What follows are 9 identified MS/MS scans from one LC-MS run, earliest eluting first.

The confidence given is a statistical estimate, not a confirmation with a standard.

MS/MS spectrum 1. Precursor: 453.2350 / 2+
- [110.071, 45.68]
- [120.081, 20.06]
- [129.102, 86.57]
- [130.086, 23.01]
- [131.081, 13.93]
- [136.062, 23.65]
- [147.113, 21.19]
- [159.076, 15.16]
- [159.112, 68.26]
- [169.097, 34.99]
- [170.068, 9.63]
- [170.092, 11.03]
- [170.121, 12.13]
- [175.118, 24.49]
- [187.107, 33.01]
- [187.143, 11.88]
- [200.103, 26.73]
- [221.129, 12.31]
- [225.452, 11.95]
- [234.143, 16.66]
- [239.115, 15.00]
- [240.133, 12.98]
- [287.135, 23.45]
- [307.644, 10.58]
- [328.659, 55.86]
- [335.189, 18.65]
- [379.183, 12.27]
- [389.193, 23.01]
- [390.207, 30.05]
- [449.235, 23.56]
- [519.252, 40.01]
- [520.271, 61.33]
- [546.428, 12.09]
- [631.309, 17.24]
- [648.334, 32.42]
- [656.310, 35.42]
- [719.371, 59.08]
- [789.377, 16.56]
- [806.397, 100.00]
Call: VSAQANTSK
Assignment confidence: 99%
PTMs: none; Chemical formula: C36H64N12O15; Intensity explained: 63%; Protein match: PWWP domain-containing protein 2A (PWWP2A, Q96N64); Position in protein: 401-409; Species: Homo sapiens; Observed mass: 904.455 Da; Order not shown by the fragments: none
What each peak is:
y1-H2O	129.102
y1-NH3	130.086
internal SA-CO	131.081
y1	147.113
internal SA	159.076
a2	159.112
b2-H2O	169.097
b2	187.107
internal AQ	200.103
y2	234.143
b3-H2O	240.133
internal SAQ	287.135
y3	335.189
y4	449.235
y5	520.271
y6-NH3	631.309
y6	648.334
y7	719.371
y8-NH3	789.377
y8	806.397

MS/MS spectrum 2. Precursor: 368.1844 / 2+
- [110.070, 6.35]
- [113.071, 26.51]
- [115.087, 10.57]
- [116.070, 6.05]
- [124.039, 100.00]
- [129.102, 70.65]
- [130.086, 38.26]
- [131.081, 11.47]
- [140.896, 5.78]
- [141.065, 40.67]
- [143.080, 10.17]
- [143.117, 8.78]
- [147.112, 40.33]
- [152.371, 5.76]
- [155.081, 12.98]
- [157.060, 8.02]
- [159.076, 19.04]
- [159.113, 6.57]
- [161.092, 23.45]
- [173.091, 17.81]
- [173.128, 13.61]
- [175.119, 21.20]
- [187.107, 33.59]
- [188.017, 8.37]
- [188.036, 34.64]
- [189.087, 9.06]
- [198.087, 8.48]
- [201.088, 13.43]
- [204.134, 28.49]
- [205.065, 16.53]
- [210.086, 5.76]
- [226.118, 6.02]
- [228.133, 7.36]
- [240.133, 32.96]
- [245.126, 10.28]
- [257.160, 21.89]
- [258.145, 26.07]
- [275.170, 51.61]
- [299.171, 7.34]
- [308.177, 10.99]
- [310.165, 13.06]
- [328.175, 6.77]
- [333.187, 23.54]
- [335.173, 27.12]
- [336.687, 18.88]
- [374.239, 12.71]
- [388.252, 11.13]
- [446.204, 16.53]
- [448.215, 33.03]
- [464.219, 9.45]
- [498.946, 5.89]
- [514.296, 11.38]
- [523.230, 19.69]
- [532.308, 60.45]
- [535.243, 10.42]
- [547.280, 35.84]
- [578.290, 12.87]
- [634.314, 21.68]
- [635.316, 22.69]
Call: TSVDSAR
Assignment confidence: 90%
PTMs: none; Chemical formula: C28H50N10O13; Intensity explained: 14%; Protein match: Lon protease homolog 2, peroxisomal (LONP2, Q86WA8); Position in protein: 31-37; Species: Homo sapiens; Observed mass: 734.354 Da; Order not shown by the fragments: S5-A6
What each peak is:
a2	161.092
y1	175.119
b2	189.087
y3	333.187
y4	448.215
y5	547.280
y6	634.314

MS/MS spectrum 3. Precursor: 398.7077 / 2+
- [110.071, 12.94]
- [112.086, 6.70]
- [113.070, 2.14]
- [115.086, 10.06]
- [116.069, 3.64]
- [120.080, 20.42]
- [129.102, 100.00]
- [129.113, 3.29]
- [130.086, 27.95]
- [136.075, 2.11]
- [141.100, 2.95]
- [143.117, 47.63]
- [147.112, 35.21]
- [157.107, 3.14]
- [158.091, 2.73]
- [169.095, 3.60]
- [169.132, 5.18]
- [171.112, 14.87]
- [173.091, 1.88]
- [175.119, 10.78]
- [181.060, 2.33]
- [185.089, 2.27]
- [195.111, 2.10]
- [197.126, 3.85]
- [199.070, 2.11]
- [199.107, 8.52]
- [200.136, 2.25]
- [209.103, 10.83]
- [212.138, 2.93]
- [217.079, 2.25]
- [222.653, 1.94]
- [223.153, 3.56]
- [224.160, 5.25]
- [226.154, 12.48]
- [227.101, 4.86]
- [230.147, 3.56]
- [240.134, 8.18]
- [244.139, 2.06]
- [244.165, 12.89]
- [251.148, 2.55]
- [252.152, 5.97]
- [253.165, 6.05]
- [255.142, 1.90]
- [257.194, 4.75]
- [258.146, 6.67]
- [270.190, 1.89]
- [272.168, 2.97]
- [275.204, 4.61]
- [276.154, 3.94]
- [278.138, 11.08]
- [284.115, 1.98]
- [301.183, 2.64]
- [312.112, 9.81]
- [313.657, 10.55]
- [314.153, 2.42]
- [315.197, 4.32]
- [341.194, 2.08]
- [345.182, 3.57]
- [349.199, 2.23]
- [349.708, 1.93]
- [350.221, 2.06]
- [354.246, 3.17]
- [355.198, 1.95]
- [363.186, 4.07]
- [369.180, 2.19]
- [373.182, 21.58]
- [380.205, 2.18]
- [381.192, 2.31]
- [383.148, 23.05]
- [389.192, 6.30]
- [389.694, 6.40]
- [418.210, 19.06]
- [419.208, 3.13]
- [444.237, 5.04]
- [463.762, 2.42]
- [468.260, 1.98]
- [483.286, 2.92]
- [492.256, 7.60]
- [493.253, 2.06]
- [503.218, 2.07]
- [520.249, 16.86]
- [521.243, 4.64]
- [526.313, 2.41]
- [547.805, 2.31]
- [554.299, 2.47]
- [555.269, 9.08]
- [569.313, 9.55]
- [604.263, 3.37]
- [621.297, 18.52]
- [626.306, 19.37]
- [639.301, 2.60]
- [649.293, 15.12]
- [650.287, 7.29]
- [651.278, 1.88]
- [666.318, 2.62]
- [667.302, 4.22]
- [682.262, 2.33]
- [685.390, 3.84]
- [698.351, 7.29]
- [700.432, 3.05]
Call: AVAHC[+71.0371]PK
Assignment confidence: 90%
Protein match: Pre-mRNA-processing factor 6 (PRPF6, O94906); Position in protein: 600-606; Species: Homo sapiens; Observed mass: 795.401 Da
What each peak is:
imm H	110.071
y1-H2O	129.102
y1-NH3	130.086
a2	143.117
y1	147.112
b2	171.112
y2-H2O	226.154
y2	244.165
y4²⁺	278.138
y5²⁺	313.657
internal AHC[+71.0371]	383.148
y3	418.210
y4	555.269
y5	626.306

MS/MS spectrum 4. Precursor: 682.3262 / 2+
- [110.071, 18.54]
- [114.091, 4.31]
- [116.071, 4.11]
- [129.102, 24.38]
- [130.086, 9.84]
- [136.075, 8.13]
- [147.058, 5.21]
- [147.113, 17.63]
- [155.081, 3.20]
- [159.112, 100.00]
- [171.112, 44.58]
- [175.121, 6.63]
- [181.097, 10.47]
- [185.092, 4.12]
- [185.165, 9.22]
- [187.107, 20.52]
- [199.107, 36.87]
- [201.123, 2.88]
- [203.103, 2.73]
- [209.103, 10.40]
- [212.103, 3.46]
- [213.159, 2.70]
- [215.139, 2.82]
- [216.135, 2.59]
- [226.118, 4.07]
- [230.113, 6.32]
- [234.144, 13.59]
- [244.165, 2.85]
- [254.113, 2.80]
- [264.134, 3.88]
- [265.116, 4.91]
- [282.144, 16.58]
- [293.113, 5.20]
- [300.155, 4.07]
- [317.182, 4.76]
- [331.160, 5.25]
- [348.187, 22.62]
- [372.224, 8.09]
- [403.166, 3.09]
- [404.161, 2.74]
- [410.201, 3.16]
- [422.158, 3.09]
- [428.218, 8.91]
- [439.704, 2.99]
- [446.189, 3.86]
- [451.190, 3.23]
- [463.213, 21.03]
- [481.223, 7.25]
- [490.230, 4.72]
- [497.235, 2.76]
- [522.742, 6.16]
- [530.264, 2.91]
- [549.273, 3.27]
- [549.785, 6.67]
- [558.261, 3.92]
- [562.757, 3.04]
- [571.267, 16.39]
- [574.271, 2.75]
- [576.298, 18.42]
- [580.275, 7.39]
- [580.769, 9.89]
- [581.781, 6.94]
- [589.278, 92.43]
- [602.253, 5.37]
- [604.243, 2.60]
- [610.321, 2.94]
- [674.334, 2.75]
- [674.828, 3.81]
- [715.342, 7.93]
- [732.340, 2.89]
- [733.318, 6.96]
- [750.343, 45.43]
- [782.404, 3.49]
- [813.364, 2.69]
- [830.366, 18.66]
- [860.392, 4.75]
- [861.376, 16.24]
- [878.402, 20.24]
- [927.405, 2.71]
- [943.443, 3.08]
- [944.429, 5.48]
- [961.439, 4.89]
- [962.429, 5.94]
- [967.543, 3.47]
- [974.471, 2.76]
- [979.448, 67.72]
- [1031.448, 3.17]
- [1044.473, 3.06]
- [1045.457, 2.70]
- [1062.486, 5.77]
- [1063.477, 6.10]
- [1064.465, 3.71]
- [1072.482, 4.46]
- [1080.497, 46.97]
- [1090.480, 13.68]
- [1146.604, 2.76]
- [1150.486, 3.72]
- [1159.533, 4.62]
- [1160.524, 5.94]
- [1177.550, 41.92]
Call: SVPTTQC[+71.0371]LDNSK
Assignment confidence: 90%
Protein match: Proliferation marker protein Ki-67 (MKI67, P46013); Position in protein: 220-231; Species: Homo sapiens; Observed mass: 1362.638 Da
What each peak is:
y1-H2O	129.102
y1-NH3	130.086
y1	147.113
a2	159.112
internal PT-CO	171.112
internal PT-H2O	181.097
internal TT-H2O	185.092
b2	187.107
internal PT	199.107
internal TT	203.103
internal TQ-H2O	212.103
y2-H2O	216.135
internal TQ	230.113
y2	234.144
internal PTT-H2O	282.144
internal PTT	300.155
y3-NH3	331.160
y3	348.187
internal C[+71.0371]LD	403.166
internal TQC[+71.0371]	404.161
y7²⁺	439.704
y4-NH3	446.189
y4	463.213
y8-H2O²⁺	481.223
y8²⁺	490.230
y5	576.298
y10-H2O²⁺	580.275
y10-NH3²⁺	580.769
y10²⁺	589.278
internal PTTQC[+71.0371]L	715.342
y6-H2O	732.340
y6-NH3	733.318
y6	750.343
y7-H2O	860.392
y7-NH3	861.376
y7	878.402
y8-H2O	961.439
y8-NH3	962.429
y8	979.448
y9-H2O	1062.486
y9-NH3	1063.477
y9	1080.497
y10-H2O	1159.533
y10-NH3	1160.524
y10	1177.550

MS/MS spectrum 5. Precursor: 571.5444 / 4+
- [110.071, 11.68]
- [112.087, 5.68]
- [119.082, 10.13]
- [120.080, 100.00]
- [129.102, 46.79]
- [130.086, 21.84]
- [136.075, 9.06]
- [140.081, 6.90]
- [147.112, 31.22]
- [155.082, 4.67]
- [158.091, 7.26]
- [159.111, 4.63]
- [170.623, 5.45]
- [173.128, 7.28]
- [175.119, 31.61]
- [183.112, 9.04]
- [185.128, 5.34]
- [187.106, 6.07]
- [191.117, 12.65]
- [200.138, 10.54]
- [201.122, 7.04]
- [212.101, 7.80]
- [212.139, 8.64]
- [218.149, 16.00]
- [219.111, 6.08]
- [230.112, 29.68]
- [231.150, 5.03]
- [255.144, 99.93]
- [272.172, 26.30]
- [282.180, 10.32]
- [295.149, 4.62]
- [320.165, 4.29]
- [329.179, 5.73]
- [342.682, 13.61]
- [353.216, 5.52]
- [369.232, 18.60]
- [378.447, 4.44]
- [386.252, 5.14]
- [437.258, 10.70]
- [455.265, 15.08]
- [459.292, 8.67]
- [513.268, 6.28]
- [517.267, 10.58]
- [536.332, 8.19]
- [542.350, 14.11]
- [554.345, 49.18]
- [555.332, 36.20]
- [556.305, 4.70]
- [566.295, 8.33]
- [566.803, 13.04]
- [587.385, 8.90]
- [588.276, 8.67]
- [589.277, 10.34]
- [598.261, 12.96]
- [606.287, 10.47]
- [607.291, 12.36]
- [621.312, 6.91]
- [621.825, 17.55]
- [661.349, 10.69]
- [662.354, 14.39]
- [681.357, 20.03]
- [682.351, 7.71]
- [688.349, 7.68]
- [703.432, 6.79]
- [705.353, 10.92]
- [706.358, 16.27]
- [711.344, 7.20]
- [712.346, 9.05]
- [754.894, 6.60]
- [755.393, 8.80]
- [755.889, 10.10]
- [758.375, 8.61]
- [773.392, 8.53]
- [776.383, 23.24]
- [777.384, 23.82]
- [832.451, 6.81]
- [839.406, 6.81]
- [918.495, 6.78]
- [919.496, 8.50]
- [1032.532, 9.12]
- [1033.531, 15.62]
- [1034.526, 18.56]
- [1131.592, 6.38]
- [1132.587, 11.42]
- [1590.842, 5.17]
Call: KTC[+71.0371]TTVAFTQVNSEDKGALAK
Assignment confidence: 90%
Protein match: Large ribosomal subunit protein eL8 (RPL7A, P62424); Position in protein: 197-217; Species: Homo sapiens; Observed mass: 2282.148 Da
What each peak is:
imm F	120.080
y1-H2O	129.102
y1-NH3	130.086
y1	147.112
y2-H2O	200.138
y2-NH3	201.122
b2-H2O	212.139
y2	218.149
internal TQV	329.179
y5	459.292
y11²⁺	566.295
y6	587.385
b5-H2O	588.276
b5	606.287
y12-NH3²⁺	621.825
b6	705.353
b7-H2O	758.375
b7	776.383
y9	918.495
y10	1032.532
b19²⁺	1033.531
y11	1131.592
Looks chimeric with: AHLM[Oxidation]EIQVNGGTVAEK (3+, m/z 571.62): b5 598.261, y7 661.349, b6 711.344, b7 839.406

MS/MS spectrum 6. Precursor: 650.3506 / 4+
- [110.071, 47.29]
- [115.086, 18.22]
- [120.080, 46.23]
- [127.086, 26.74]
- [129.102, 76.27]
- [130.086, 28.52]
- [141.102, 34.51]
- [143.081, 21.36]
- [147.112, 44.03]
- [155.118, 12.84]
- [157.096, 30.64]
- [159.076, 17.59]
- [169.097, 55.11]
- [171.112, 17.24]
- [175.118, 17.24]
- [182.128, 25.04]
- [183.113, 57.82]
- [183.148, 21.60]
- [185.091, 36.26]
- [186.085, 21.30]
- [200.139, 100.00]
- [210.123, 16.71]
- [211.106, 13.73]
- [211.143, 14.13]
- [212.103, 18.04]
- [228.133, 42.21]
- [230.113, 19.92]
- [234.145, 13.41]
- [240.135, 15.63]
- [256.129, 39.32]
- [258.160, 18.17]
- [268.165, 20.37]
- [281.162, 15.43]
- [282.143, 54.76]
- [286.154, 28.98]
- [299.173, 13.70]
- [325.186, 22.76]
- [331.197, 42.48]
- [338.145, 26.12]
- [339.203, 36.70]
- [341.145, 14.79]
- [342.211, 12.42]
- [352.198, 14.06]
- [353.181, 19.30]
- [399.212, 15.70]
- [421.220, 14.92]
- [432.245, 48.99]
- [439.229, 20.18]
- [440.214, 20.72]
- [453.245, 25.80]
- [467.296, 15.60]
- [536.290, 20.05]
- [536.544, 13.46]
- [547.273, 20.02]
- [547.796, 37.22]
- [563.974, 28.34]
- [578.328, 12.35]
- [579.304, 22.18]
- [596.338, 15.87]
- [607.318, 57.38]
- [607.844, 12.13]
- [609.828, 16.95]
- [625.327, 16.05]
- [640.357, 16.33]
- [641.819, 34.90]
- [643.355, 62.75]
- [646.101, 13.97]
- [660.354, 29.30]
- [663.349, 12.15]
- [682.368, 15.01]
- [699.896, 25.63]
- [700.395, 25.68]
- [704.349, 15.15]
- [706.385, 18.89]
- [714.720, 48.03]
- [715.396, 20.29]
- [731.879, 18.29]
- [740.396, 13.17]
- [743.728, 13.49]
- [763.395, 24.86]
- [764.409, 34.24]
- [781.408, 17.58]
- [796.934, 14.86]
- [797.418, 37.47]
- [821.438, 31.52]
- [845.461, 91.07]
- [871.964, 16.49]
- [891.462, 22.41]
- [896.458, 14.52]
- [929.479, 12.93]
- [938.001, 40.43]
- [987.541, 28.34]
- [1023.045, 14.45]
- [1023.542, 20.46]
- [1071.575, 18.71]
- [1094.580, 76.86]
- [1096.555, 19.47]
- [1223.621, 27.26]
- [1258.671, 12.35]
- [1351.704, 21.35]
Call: QVAASPAVGQPLQKEPSLHLDTPSK
Assignment confidence: 99%
PTMs: none; Chemical formula: C114H188N32O37; Intensity explained: 73%; Protein match: DNA topoisomerase 2-binding protein 1 (TOPBP1, Q92547); Position in protein: 801-825; Species: Homo sapiens; Observed mass: 2597.373 Da; Order not shown by the fragments: Q1-V2, P16-L18
What each peak is:
imm H	110.071
internal AA-CO	115.086
y1-H2O	129.102
y1-NH3	130.086
internal PA-CO	141.102
internal AA	143.081
y1	147.112
y3-H2O²⁺	157.096
internal AS	159.076
internal PA	169.097
internal VA	171.112
internal PL-CO	183.148
internal SP	185.091
internal GQ	186.085
a2	200.139
b2-H2O	210.123
b2-NH3	211.106
internal PL	211.143
internal AAS-H2O	212.103
b2	228.133
internal AAS	230.113
y2	234.145
internal ASP	256.129
internal PAV	268.165
b3-H2O	281.162
b3-NH3	282.143
b3	299.173
internal PAVG	325.186
y3	331.197
internal QPL	339.203
b4-H2O	352.198
b4-NH3	353.181
y7²⁺	399.212
y4	432.245
b5-H2O	439.229
b5-NH3	440.214
internal PAVGQ	453.245
internal PLQK	467.296
b6-H2O	536.290
y5	547.273
y10²⁺	547.796
y15³⁺	563.974
internal PLQKE	596.338
b7-H2O	607.318
b7	625.327
precursor-NH3⁴⁺	646.101
y6	660.354
internal PSLHLD	663.349
y19³⁺	682.368
b8-H2O	706.385
y20³⁺	714.720
y13-NH3²⁺	731.879
y13²⁺	740.396
y21³⁺	743.728
b9-H2O	763.395
b9	781.408
y14²⁺	796.934
y7	797.418
y15²⁺	845.461
b10-H2O	891.462
y17-NH3²⁺	929.479
y17²⁺	938.001
y18²⁺	987.541
y19²⁺	1023.045
y19²⁺+i	1023.542
y20²⁺	1071.575
y10	1094.580
y11	1223.621
y12	1351.704

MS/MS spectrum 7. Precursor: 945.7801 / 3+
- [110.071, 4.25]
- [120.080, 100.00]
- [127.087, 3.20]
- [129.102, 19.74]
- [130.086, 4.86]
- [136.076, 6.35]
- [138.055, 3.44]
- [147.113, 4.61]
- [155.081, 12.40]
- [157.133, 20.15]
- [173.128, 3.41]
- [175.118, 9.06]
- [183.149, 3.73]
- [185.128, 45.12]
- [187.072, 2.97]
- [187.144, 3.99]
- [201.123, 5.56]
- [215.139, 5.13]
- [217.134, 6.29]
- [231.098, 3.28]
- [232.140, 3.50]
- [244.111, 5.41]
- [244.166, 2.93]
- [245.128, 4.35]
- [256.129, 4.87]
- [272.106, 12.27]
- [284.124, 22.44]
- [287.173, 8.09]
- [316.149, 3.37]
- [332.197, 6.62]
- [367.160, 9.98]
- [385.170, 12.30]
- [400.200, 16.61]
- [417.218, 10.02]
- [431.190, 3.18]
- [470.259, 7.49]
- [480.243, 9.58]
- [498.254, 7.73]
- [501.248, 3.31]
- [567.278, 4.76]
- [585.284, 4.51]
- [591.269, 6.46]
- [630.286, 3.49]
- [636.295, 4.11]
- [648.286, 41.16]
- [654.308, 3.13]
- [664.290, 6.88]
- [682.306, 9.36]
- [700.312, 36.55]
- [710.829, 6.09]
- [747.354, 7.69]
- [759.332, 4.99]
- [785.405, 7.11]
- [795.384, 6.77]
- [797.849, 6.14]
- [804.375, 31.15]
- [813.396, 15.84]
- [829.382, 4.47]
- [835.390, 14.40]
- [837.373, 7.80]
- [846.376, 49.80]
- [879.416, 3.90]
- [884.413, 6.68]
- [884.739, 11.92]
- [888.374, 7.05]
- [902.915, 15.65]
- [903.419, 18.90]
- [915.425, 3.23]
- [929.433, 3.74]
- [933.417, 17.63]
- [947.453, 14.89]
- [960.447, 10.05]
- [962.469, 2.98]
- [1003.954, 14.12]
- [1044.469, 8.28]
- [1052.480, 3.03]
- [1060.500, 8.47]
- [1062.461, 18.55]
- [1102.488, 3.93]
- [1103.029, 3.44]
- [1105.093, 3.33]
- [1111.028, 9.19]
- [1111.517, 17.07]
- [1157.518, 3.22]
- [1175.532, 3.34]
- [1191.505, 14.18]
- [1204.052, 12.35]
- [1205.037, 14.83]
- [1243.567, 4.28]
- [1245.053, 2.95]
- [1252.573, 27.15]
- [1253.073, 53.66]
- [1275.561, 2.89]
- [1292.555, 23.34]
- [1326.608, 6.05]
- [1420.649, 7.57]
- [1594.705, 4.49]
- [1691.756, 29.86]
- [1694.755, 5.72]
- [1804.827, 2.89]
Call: LAFPGETLSDIPC[+71.0371]KTEEEGVGC[+71.0371]GGAGR
Assignment confidence: 90%
Protein match: Chromatin assembly factor 1 subunit A (CHAF1A, Q13111); Position in protein: 169-195; Species: Homo sapiens; Observed mass: 2834.318 Da
What each peak is:
imm F	120.080
internal PG-CO	127.087
internal PG	155.081
a2	157.133
internal LS-CO	173.128
y1	175.118
b2	185.128
internal GE	187.072
internal TL-CO	187.144
internal LS	201.123
internal TL	215.139
internal FP-CO	217.134
internal ET	231.098
y2	232.140
internal PC[+71.0371]-CO	244.111
internal FP	245.128
internal PC[+71.0371]	272.106
internal PGE	284.124
internal LSD	316.149
b3	332.197
internal PGET	385.170
y5-NH3	400.200
y5	417.218
internal FPGE	431.190
internal PGETL	498.254
internal PC[+71.0371]KT	501.248
internal PGETLS	585.284
y6	591.269
internal PC[+71.0371]KTE	630.286
y7	648.286
y14²⁺	710.829
y8	747.354
internal PC[+71.0371]KTEE	759.332
y15²⁺	797.849
y9	804.375
y16-H2O²⁺	837.373
y16²⁺	846.376
y17²⁺	902.915
y17²⁺+i	903.419
y10	933.417
y18²⁺	960.447
y19²⁺	1003.954
y11-H2O	1044.469
y20²⁺	1060.500
y11	1062.461
y21-NH3²⁺	1102.488
y21²⁺	1111.028
y22²⁺	1175.532
y12	1191.505
y23²⁺	1204.052
y24-H2O²⁺	1243.567
y24²⁺	1252.573
y24²⁺+i	1253.073
y13	1292.555
y14	1420.649
y15	1594.705
y16	1691.756
y17	1804.827

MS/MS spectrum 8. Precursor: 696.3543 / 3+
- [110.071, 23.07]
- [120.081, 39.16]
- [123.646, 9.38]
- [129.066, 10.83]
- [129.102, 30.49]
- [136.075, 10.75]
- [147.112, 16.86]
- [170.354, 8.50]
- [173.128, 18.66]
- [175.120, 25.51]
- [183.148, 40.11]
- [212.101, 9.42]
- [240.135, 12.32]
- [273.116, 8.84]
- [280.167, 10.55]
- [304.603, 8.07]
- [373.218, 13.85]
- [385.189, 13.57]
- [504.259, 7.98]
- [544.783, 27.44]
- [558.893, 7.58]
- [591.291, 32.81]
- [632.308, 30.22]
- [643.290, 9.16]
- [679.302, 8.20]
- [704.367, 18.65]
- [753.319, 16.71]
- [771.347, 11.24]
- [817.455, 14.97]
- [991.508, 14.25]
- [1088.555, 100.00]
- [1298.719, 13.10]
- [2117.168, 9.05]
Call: GSQMGTVQPIPC[+71.0371]LLSMPTR
Assignment confidence: 90%
Protein match: Constitutive coactivator of PPAR-gamma-like protein 1 (FAM120A, Q9NZB2); Position in protein: 520-538; Species: Homo sapiens; Observed mass: 2086.041 Da
What each peak is:
y1	175.120
b3	273.116
y3	373.218
internal IPC[+71.0371]	385.189
y4	504.259
y9²⁺	544.783
y5	591.291
b7-H2O	643.290
y6	704.367
b8-H2O	771.347
y7	817.455
y8	991.508
y9	1088.555
y11	1298.719

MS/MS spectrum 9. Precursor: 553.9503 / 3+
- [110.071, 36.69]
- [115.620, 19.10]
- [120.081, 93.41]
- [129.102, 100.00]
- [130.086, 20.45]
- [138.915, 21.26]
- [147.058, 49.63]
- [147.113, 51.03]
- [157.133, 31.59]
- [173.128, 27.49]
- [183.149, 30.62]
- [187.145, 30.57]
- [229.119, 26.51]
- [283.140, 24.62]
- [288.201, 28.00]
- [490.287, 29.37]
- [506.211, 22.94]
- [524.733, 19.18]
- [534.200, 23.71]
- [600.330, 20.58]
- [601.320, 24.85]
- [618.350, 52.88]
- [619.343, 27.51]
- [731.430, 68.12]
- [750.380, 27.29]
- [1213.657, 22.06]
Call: IDMC[+71.0371]PANILQETLK
Assignment confidence: 90%
Protein match: GTP-binding protein 1 (GTPBP1, O00178); Position in protein: 310-323; Species: Homo sapiens; Observed mass: 1658.829 Da
What each peak is:
y1-H2O	129.102
y1-NH3	130.086
y1	147.113
b2	229.119
internal PAN	283.140
y4	490.287
a4	506.211
b4	534.200
y5-H2O	600.330
y5-NH3	601.320
y5	618.350
y6	731.430

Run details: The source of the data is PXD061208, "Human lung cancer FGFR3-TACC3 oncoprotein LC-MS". The origin of the sample is Homo sapiens. Protease for the digest: trypsin. The peptide ions were fragmented by HCD; the mass spectrometer was Orbitrap Exploris 480.